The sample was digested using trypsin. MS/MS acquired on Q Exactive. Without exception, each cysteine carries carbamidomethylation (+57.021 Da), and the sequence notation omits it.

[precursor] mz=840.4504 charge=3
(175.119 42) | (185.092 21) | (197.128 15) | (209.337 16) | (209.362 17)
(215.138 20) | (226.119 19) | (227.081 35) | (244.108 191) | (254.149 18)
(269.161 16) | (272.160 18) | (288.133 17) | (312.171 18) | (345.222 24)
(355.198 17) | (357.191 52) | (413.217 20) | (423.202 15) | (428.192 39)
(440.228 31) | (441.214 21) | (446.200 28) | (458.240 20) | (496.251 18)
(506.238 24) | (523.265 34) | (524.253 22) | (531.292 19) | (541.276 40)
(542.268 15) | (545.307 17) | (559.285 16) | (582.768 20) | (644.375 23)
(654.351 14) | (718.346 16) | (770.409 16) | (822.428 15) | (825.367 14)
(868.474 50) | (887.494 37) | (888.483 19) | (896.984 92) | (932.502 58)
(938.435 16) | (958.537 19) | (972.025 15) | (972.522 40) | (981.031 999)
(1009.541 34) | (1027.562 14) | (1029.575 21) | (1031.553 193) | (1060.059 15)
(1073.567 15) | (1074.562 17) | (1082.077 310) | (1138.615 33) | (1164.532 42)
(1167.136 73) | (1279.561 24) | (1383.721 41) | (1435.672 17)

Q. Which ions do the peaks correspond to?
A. 175.119: y1, 345.222: y3, 545.307: y5, 644.375: y6, 887.494: y9, 958.537: y10, 1029.575: y11, 1383.721: y14, 770.409: y15++, 868.474: y17++, 896.984: y18++, 932.502: y19++, 981.031: y20++, 1031.553: y21++, 1082.077: y22++, 1138.615: y23++, 1167.136: y24++, 244.108: b2, 357.191: b3, 458.240: b4, 559.285: b5, 888.483: y18-NH3++, 972.025: y20-H2O++, 972.522: y20-NH3++, 1073.567: y22-NH3++, 440.228: b4-H2O, 541.276: b5-H2O, 531.292: a5, 197.128: int PV, 215.138: int IT, 226.119: int PQ, 254.149: int GPV, 272.160: int GIT

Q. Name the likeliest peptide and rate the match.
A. WGITTPAGPVRPQEAAGSVVAEAVR - 99%